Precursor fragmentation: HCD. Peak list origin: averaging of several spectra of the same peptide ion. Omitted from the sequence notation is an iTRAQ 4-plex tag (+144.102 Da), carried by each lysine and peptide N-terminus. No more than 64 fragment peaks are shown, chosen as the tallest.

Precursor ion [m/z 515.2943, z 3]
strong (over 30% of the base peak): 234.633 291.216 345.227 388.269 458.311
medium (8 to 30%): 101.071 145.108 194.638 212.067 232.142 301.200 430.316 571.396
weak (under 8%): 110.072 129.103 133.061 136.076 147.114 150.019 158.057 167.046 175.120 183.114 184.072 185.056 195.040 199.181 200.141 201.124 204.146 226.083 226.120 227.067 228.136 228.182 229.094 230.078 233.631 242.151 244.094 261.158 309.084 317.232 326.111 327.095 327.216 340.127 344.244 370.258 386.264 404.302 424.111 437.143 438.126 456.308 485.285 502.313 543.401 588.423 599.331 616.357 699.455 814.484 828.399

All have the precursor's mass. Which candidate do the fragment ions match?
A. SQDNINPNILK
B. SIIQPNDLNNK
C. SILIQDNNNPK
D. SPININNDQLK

Best fit: C
Matched ions (b and y): 3 for A, 4 for B, 11 for C and 3 for D.

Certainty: 0.99
Matched peaks:
y1: 291.216
y2: 388.269
y2++: 194.638
y3: 502.313
y4: 616.357
b1: 232.142
b2: 345.227
b3: 458.311
b4: 571.396
b5: 699.455
b6: 814.484
y2-H2O: 370.258
y3-NH3: 485.285
y4-NH3: 599.331
y6-NH3: 828.399
b2-H2O: 327.216
a1: 204.146
a2: 317.232
a3: 430.316
a4: 543.401
internal-NN: 229.094
internal-DN: 230.078
internal-IQ: 242.151
internal-QD: 244.094
Imm-Q: 101.071
cleaved tag: 145.108